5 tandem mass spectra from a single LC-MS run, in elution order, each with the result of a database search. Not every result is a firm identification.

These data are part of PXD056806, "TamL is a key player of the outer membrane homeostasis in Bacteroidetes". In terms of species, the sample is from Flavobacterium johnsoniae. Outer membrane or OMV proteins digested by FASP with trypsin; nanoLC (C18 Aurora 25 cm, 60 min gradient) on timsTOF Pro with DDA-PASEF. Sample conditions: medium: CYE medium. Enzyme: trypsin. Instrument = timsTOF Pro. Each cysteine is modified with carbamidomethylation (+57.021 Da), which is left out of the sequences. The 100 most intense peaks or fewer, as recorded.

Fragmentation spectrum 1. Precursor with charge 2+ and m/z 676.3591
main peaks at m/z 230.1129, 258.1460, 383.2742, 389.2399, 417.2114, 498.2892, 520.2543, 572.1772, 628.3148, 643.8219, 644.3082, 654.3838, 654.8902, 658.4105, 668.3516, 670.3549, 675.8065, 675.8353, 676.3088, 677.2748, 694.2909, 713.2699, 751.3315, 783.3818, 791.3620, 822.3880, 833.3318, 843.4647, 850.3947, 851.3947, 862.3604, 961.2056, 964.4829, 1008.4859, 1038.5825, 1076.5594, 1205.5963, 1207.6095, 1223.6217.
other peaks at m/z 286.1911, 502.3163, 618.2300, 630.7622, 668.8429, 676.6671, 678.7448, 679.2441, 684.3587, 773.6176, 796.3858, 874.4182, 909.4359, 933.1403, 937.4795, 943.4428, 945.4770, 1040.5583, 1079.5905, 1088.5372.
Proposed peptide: no confident match

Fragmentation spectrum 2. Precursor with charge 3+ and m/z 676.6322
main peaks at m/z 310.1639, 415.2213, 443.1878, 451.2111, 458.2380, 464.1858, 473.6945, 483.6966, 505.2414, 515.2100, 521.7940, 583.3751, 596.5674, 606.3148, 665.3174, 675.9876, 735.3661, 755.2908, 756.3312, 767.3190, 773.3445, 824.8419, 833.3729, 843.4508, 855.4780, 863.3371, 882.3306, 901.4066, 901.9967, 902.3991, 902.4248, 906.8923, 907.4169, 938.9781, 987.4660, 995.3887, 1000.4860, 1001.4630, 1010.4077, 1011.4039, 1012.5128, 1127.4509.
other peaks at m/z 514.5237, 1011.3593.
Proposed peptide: ESFCKNDFVQDYNAYK
Confidence: highly likely
Modified residues: only the fixed ones | Theoretical neutral mass: 2026.8731 Da | Backbone bonds with an ion: 4 of 15 | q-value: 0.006 | Protein: Phytoene desaturase (SAMN05444388_10339, A0A1M5KE73) | Residues: 412-427 | Order not fixed by the main ion series: E1-F8, D11-Y12, N13-K16
What each peak is:
* 773.3445 = y6
* 901.4066 = y7
* 451.2111 = y7++
* 1000.4860 = y8
* 767.3190 = b12++
* 756.3312 = y6-NH3
* 863.3371 = b7-H2O
* 1010.4077 = b8-H2O
* 1011.4039 = b8-NH3
* 505.2414 = int. KNDF

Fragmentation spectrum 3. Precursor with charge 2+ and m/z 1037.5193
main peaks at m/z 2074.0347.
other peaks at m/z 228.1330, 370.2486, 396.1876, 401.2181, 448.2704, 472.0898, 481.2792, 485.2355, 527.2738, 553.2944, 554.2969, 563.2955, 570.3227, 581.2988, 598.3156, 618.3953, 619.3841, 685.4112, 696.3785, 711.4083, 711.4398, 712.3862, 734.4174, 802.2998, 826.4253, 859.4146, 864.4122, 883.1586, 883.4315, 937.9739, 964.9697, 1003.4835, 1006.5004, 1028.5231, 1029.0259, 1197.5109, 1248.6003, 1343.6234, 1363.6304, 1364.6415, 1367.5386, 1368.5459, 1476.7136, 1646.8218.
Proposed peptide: no reliable match

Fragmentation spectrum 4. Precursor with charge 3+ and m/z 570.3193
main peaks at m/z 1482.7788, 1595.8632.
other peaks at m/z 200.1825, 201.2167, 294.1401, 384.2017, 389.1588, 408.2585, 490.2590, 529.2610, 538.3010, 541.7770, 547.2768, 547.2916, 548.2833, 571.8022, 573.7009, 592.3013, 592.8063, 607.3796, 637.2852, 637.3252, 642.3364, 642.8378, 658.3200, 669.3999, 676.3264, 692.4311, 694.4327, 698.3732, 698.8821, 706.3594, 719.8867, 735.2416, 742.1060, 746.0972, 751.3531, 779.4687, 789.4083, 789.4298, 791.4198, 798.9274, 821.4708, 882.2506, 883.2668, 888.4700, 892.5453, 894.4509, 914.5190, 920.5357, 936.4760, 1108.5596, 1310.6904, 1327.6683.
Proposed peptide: no confident match

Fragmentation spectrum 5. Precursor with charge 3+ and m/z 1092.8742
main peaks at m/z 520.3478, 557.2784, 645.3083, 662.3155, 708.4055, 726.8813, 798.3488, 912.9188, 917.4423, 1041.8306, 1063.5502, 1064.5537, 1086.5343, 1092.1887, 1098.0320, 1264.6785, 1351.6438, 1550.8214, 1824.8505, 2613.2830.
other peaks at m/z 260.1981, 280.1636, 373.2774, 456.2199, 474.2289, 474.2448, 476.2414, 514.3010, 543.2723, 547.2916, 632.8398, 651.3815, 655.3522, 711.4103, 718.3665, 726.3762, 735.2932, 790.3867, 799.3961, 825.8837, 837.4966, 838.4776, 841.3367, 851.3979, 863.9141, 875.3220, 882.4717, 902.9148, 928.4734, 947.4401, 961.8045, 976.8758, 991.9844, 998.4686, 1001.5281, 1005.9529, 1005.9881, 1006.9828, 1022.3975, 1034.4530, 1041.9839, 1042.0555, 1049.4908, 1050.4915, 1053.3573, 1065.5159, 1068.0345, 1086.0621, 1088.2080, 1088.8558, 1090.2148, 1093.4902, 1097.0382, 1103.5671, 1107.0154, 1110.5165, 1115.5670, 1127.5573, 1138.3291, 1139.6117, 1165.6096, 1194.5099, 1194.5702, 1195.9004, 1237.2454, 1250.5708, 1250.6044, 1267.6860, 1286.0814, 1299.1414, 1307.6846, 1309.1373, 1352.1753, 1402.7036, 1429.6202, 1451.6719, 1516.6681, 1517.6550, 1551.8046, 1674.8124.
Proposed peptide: none found
Several fragments fit a peptide of similar m/z: GTMALTSPSCTSFSSPIVWSINNQGMFILK (3+), giving y2 260.1981, y4 520.3478, b7 662.3155, y9 1064.5537, b12 1194.5099, y11 1264.6785, b18 1824.8505, y23 2613.2830